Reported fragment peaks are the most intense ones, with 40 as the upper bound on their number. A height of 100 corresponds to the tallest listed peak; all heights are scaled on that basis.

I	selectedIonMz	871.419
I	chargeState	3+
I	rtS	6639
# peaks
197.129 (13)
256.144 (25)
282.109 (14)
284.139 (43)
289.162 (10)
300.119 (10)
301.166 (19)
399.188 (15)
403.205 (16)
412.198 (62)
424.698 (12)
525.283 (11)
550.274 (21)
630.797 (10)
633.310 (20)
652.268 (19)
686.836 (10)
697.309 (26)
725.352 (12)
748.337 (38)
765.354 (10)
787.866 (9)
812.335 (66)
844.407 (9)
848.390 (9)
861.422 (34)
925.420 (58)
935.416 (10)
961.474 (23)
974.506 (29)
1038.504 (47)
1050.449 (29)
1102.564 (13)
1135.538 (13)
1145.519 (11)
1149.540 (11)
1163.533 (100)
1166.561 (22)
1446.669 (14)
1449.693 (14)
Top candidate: DSPVIDGHNDLPWQLLDM[Oxidation]FNNR 0.99
Modified residues: oxidation on M18
Chemical formula: C114H170N32O37S
Explained intensity: 89%
Cleavages seen: 14 of 21
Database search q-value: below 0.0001
Protein: Dipeptidase 1 (DPEP1, P16444)
Protein's organism: Homo sapiens
Peak assignments: 1163.533 (b(11)); 812.335 (y(6)); 412.198 (PWQ internal); 925.420 (y(7)); 1038.504 (y(8)); 284.139 (PW internal); 748.337 (y(6)-CH4SO); 861.422 (y(7)-CH4SO); 1050.449 (b(10)); 974.506 (y(8)-CH4SO); 697.309 (y(5)); 256.144 (PW-CO internal); 1166.561 (y(9)); 550.274 (y(4)); 633.310 (y(5)-CH4SO); 403.205 (y(3)); 399.188 (b(4)); 1449.693 (y(11)); 1446.669 (b(13)); 282.109 (b(3)-H2O); 197.129 (PV internal); 1102.564 (y(9)-CH4SO); 1135.538 (a(11)); 725.352 (y(11)++); 1145.519 (b(11)-H2O); 525.283 (LPWQ internal); 1149.540 (y(9)-NH3); 300.119 (b(3)); 630.797 (b(12)++); 935.416 (b(9)); 289.162 (y(2)); 787.866 (b(14)++); 844.407 (b(15)++)

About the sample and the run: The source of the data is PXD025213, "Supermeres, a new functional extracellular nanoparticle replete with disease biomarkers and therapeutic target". Organism(s): Homo sapiens. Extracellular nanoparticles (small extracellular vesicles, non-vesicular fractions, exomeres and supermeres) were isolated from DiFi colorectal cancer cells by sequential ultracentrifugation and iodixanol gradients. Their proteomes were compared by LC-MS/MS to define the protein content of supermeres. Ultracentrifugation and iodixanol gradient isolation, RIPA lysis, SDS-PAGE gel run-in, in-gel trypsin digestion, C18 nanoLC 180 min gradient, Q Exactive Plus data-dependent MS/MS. For digestion, trypsin was used. Tandem mass spectra were obtained on Q Exactive Plus by means of HCD fragmentation.